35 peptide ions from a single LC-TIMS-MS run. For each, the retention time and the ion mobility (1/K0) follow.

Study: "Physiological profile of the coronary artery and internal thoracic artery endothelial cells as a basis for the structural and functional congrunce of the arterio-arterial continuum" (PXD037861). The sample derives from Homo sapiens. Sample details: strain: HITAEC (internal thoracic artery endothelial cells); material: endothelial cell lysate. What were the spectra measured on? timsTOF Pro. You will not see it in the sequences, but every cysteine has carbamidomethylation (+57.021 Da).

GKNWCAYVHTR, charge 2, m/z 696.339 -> 1/K0 0.990, RT 13.4 min
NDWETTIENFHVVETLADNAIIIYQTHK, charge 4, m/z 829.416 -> 1/K0 1.027, RT 46.8 min
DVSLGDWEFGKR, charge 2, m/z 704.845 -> 1/K0 1.011, RT 26.4 min
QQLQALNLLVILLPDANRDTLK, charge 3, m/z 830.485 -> 1/K0 1.089, RT 46.6 min
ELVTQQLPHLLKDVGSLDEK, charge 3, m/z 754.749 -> 1/K0 0.989, RT 32.3 min
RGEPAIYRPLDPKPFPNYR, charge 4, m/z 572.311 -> 1/K0 0.898, RT 20.4 min
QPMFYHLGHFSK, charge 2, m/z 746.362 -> 1/K0 1.067, RT 19.3 min
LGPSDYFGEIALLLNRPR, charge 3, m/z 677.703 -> 1/K0 0.957, RT 44.4 min
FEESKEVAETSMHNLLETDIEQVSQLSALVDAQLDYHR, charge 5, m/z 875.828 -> 1/K0 1.070, RT 46.5 min
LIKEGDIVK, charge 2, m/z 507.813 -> 1/K0 0.878, RT 11.5 min
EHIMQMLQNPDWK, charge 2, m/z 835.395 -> 1/K0 1.059, RT 25.8 min
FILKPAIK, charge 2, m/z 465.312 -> 1/K0 0.858, RT 17.2 min
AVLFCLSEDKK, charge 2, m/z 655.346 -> 1/K0 0.995, RT 19.8 min
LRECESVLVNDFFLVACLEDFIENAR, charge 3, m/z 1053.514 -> 1/K0 1.113, RT 47.2 min
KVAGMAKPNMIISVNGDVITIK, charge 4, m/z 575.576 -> 1/K0 0.902, RT 28.2 min
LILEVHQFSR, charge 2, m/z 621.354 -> 1/K0 0.979, RT 20.8 min
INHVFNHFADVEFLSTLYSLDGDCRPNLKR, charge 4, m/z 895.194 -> 1/K0 1.049, RT 35.8 min
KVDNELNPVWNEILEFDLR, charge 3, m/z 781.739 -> 1/K0 0.936, RT 42.6 min
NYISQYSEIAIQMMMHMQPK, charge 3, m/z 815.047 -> 1/K0 1.058, RT 45.4 min
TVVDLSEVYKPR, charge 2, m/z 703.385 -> 1/K0 1.040, RT 21.8 min
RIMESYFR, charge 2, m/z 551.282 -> 1/K0 0.893, RT 15.2 min
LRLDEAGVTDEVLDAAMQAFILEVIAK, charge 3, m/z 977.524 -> 1/K0 1.060, RT 47.4 min
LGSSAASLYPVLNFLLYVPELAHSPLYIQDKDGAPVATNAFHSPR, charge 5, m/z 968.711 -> 1/K0 1.176, RT 46.8 min
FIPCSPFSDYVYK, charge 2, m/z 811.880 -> 1/K0 1.046, RT 30.8 min
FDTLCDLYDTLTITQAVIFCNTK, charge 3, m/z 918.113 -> 1/K0 1.132, RT 47.1 min
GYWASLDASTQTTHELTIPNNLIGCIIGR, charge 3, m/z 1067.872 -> 1/K0 1.101, RT 41.5 min
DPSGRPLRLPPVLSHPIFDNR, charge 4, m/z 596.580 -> 1/K0 0.917, RT 28.7 min
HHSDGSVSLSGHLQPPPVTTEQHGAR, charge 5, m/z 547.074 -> 1/K0 0.913, RT 14.7 min
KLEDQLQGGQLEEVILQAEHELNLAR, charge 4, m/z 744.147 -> 1/K0 0.954, RT 44.3 min
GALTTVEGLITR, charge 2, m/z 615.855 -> 1/K0 0.940, RT 30.0 min
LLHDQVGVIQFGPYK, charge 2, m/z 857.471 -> 1/K0 1.104, RT 26.4 min
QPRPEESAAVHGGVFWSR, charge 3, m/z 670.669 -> 1/K0 0.944, RT 21.3 min
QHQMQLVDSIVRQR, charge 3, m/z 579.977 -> 1/K0 0.876, RT 11.4 min
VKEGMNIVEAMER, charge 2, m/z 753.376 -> 1/K0 1.032, RT 21.6 min
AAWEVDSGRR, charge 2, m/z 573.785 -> 1/K0 0.902, RT 10.5 min